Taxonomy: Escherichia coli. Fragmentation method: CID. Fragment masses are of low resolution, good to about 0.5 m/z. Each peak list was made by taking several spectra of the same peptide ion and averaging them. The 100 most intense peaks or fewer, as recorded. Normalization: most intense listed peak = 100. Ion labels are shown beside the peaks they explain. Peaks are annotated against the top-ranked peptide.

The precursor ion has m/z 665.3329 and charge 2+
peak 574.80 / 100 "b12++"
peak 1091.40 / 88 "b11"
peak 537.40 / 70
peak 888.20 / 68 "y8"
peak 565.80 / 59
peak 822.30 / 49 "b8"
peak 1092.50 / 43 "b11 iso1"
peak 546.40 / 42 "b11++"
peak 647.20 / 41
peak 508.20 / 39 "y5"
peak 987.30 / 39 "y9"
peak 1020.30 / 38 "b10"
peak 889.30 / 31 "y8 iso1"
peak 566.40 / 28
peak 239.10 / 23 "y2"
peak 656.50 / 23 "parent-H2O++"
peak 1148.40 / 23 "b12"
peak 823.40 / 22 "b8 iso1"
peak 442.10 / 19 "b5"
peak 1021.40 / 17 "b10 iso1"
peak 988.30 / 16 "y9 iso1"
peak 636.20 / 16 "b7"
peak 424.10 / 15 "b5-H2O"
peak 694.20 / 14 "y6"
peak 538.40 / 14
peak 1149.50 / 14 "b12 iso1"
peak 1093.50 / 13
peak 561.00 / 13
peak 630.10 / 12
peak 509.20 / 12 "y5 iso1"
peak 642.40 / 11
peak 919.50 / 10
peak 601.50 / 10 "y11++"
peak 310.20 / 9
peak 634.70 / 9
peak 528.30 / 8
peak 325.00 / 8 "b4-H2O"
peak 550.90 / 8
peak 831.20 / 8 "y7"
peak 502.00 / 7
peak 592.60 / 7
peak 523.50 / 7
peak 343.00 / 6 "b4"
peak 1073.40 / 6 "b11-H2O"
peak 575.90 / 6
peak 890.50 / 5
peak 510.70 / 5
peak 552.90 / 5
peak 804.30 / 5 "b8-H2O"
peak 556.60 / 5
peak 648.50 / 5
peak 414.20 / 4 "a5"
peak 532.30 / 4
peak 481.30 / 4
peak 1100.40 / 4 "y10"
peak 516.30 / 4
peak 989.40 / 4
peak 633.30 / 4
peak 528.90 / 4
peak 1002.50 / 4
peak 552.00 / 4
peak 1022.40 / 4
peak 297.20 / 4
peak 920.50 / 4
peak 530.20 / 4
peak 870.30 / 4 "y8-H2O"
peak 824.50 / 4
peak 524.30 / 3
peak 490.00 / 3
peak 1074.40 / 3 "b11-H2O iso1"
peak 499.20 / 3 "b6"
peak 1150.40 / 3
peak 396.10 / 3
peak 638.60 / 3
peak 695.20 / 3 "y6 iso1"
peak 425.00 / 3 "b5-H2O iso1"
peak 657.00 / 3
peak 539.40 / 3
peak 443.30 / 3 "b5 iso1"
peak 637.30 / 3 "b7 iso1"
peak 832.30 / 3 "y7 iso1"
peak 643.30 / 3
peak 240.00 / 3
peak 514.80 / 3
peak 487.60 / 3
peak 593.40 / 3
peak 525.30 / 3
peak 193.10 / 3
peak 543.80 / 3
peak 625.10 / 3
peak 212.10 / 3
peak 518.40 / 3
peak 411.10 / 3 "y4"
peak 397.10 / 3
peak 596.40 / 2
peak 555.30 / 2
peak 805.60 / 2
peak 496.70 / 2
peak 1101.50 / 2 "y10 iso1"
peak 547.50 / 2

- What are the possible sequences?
  * GATIVGHWPTAGY	0.99

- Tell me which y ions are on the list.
  y2, y4, y5, y6, y7, y8, y9, y10 and y11.

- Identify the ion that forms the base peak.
  m/z 574.80 is identified as b12++, representing the first 12 residues (GATIVGHWPTAG), charge 2+.